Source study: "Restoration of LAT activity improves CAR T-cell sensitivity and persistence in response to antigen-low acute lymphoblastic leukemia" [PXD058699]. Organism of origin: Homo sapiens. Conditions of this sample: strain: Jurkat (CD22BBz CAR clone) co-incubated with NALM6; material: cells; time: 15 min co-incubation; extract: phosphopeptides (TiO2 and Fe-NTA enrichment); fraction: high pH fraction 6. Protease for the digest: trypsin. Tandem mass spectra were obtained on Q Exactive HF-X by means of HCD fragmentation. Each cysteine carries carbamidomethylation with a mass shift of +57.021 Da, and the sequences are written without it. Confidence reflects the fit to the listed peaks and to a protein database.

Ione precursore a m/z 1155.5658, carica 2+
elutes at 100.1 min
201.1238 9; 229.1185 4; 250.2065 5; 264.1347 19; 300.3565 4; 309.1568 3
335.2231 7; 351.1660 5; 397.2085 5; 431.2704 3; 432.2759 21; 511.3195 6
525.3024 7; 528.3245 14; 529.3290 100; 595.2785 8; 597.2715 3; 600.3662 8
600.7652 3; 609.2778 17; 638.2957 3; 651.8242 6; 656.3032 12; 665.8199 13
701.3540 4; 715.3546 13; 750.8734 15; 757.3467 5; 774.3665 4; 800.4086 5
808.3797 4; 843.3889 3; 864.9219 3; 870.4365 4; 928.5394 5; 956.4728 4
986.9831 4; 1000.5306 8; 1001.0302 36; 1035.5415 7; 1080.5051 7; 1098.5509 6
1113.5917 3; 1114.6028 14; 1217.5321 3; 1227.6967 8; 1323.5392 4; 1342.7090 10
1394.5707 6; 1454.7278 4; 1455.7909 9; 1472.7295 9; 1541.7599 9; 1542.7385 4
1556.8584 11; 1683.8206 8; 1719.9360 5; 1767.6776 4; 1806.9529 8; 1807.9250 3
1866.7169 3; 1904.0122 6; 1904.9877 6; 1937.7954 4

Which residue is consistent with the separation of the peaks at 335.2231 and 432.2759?
Gap 97.0528: proline (P), residue mass 97.0528.

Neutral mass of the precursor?
It comes to 2309.117 Da, via (m/z − 1.00728) × 2.

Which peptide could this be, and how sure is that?
AAS[Phospho]PPSYTLDLGESQLAPPPSK[Label:2H(4)]
How sure: 99%

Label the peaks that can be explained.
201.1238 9 internal-LD-CO; 229.1185 4 internal-LD; 250.2065 5 none; 264.1347 19 none; 300.3565 4 none; 309.1568 3 b4-H3PO4
335.2231 7 y3; 351.1660 5 none; 397.2085 5 none; 431.2704 3 none; 432.2759 21 y4; 511.3195 6 y5-H2O
525.3024 7 none; 528.3245 14 none; 529.3290 100 y5; 595.2785 8 none; 597.2715 3 none; 600.3662 8 y6
600.7652 3 none; 609.2778 17 none; 638.2957 3 none; 651.8242 6 none; 656.3032 12 b7-H3PO4; 665.8199 13 none
701.3540 4 none; 715.3546 13 none; 750.8734 15 none; 757.3467 5 b8-H3PO4; 774.3665 4 none; 800.4086 5 none
808.3797 4 none; 843.3889 3 none; 864.9219 3 none; 870.4365 4 b9-H3PO4; 928.5394 5 y9; 956.4728 4 none
986.9831 4 none; 1000.5306 8 none; 1001.0302 36 y19++; 1035.5415 7 y20-H3PO4++; 1080.5051 7 none; 1098.5509 6 b11-H3PO4
1113.5917 3 none; 1114.6028 14 y11; 1217.5321 3 none; 1227.6967 8 y12; 1323.5392 4 none; 1342.7090 10 y13
1394.5707 6 none; 1454.7278 4 none; 1455.7909 9 y14; 1472.7295 9 none; 1541.7599 9 none; 1542.7385 4 none
1556.8584 11 y15; 1683.8206 8 b17-H3PO4; 1719.9360 5 y16; 1767.6776 4 none; 1806.9529 8 y17; 1807.9250 3 none
1866.7169 3 none; 1904.0122 6 y18; 1904.9877 6 none; 1937.7954 4 none

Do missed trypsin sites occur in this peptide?
Zero missed sites.

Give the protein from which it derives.
Striatin-interacting protein 2 (STRIP2, Q9ULQ0), residues 316 to 337.

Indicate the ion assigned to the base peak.
m/z 529.3290 is assigned as y5, that is, the last 5 residues (PPPSK), charge 1+.